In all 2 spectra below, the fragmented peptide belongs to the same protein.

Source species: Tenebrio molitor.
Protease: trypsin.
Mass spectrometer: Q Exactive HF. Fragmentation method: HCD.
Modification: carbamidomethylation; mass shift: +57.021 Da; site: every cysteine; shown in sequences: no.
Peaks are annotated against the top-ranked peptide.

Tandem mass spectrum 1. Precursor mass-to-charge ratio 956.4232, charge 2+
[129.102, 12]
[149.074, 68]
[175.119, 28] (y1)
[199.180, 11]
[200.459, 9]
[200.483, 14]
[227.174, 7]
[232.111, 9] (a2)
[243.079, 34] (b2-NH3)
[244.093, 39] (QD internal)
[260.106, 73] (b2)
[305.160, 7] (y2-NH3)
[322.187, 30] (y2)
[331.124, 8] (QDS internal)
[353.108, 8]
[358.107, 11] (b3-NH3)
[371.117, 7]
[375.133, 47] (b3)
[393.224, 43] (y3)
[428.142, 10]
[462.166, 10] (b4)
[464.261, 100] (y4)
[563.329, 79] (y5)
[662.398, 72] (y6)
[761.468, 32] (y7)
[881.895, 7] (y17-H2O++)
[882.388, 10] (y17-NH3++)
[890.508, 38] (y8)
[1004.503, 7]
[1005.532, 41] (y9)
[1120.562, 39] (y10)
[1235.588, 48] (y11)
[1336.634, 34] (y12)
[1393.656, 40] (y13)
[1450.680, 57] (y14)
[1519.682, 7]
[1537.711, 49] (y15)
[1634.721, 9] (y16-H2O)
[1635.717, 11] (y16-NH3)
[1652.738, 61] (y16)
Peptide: MQDSGGTDDDEVVVAAFR [very strong, 99%]

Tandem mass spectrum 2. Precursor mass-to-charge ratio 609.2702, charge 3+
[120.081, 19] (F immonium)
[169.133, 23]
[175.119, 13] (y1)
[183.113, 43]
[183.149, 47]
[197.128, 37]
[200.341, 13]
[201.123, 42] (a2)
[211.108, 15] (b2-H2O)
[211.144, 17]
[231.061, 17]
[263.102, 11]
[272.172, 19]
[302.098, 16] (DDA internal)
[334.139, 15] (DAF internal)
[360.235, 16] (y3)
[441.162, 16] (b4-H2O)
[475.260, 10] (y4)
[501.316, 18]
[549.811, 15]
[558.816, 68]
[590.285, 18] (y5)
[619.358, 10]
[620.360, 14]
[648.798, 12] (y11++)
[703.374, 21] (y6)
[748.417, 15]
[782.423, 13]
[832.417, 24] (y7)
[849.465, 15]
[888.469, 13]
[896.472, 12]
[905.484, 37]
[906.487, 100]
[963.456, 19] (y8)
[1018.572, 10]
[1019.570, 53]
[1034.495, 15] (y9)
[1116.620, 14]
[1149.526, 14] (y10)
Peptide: EVDDAFDAMEIDDKGR [very strong, 99%]

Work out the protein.
EF-hand domain-containing protein (GEV33_003189, A0A8J6HQ82).

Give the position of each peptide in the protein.
MQDSGGTDDDEVVVAAFR (240-257), EVDDAFDAMEIDDKGR (285-300).

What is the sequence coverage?
In residues: 34 of 323, or 11%.